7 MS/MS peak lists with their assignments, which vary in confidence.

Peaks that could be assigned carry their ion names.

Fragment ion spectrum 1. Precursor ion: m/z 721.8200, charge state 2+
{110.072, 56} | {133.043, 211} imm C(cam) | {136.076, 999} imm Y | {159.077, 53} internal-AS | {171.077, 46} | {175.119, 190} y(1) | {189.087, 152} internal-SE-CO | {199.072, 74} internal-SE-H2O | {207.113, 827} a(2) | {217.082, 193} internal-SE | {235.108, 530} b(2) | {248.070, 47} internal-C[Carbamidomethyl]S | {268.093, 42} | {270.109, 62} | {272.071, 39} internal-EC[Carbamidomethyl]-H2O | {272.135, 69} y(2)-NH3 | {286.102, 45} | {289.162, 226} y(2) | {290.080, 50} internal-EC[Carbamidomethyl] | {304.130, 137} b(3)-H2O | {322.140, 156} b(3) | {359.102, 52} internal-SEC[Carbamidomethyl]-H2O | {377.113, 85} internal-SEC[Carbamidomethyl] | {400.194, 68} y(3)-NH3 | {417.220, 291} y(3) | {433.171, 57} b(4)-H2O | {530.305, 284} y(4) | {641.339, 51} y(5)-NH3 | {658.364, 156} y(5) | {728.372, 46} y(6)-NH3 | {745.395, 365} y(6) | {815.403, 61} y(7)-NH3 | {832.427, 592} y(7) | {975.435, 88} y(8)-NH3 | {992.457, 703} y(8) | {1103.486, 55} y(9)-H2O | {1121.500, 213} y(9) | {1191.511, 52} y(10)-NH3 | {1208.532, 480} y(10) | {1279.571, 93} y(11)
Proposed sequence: YASEC[Carbamidomethyl]SSQLQNR - 99%
Calculated mass: 1441.6256 Da

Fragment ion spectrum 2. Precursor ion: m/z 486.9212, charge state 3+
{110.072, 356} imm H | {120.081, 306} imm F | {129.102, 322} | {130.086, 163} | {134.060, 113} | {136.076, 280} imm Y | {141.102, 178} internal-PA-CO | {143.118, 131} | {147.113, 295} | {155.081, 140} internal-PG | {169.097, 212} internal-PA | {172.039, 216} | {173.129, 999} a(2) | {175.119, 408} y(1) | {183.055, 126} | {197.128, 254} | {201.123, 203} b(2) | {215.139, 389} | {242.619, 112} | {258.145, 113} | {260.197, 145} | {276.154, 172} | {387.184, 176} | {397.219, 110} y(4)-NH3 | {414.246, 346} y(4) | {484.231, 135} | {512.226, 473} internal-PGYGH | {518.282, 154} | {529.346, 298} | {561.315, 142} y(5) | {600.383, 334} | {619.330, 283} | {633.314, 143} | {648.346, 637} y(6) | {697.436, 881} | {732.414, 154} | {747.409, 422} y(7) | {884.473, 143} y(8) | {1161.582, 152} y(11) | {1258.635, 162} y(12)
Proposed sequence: SLPGYGHVSFPAAR - 99%
Calculated mass: 1457.7415 Da

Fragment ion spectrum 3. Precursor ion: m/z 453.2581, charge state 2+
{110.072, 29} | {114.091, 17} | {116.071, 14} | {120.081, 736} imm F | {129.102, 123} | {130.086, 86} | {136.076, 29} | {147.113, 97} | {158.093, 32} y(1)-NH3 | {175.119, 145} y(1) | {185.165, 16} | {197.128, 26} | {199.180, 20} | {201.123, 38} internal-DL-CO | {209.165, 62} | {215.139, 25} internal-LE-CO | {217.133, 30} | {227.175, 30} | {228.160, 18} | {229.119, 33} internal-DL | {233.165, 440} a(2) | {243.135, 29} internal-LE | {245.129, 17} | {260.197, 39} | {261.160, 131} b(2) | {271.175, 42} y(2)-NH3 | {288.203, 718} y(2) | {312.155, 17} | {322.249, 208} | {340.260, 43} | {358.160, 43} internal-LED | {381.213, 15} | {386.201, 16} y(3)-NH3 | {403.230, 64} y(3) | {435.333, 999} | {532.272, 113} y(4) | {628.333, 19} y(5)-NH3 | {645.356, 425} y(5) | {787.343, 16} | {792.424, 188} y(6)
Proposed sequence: LFLEDLR - 99%
Calculated mass: 904.5018 Da

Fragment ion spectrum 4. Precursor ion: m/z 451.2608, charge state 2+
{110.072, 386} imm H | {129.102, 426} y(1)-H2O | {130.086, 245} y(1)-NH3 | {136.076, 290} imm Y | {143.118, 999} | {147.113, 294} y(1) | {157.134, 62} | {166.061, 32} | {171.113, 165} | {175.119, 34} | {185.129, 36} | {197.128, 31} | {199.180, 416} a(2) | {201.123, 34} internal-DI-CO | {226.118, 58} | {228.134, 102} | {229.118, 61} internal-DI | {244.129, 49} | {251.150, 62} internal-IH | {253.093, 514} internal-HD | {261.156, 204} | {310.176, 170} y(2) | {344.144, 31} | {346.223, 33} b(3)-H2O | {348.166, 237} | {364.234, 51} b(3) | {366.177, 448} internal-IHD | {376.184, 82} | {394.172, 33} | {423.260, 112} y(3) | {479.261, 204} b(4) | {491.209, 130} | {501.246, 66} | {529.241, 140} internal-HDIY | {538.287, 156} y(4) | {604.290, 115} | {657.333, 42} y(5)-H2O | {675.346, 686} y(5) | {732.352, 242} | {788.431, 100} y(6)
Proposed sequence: LIHDIYK - 50% or ILHDIYK - 50%
The I/L forms fit the peaks equally well.

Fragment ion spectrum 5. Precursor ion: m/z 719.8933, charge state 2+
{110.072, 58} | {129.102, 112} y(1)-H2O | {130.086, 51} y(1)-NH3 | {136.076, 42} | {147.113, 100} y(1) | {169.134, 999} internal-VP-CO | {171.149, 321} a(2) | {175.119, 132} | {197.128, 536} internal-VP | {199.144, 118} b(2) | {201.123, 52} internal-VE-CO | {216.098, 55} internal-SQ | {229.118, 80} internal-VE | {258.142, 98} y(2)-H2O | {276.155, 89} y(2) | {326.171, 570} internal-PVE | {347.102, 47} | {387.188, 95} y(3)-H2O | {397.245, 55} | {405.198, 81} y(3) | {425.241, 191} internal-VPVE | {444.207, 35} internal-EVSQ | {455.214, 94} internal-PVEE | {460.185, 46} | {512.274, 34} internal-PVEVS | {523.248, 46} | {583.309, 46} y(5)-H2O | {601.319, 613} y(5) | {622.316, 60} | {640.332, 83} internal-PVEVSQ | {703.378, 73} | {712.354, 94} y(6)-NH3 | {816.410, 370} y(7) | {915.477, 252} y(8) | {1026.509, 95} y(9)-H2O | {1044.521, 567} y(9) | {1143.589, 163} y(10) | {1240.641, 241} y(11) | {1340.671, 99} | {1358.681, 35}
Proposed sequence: VVPVEVSQPVEEK - 99%
Calculated mass: 1437.7715 Da

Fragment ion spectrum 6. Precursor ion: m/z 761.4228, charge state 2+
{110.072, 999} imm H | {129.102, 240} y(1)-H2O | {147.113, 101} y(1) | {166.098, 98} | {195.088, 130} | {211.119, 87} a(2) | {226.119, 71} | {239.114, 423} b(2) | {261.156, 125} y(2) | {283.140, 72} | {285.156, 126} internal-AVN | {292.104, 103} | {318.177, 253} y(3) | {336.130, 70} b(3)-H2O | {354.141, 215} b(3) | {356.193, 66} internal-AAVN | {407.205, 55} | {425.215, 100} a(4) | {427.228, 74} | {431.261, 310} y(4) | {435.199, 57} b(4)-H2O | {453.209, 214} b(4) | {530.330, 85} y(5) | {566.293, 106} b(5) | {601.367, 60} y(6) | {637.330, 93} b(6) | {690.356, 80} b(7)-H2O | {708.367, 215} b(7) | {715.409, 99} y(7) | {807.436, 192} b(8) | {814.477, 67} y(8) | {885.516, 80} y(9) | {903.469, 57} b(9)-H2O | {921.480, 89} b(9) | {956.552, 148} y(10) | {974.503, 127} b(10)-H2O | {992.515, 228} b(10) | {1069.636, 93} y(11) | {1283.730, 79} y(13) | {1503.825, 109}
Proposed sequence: HTDVIAAVNAVLGNK - 99%
Calculated mass: 1520.8311 Da

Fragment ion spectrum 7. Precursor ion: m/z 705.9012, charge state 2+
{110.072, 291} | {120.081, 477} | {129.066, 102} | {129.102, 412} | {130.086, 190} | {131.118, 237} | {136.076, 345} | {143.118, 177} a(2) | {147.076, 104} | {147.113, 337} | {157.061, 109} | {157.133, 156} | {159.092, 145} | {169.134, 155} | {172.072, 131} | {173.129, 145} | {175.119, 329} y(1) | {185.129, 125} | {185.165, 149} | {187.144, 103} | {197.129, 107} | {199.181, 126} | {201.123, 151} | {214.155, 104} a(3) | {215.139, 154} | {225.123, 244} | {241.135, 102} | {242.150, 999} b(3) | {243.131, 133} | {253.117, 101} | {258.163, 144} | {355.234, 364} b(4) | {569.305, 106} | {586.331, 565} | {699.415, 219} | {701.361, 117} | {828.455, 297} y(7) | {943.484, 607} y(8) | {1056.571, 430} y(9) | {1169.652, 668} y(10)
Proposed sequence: GLALLDADPLKER - 90%
Calculated mass: 1409.7878 Da

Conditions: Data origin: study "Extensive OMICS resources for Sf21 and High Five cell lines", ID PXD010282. Species in the dataset: Spodoptera frugiperda and Trichoplusia ni. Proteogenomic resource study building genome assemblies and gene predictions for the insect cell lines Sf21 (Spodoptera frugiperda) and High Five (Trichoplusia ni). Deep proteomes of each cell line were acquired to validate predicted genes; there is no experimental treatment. The digestion used trypsin. Peaks come from MaxQuant's processed lists, in which most multiply charged fragments are given as 1+.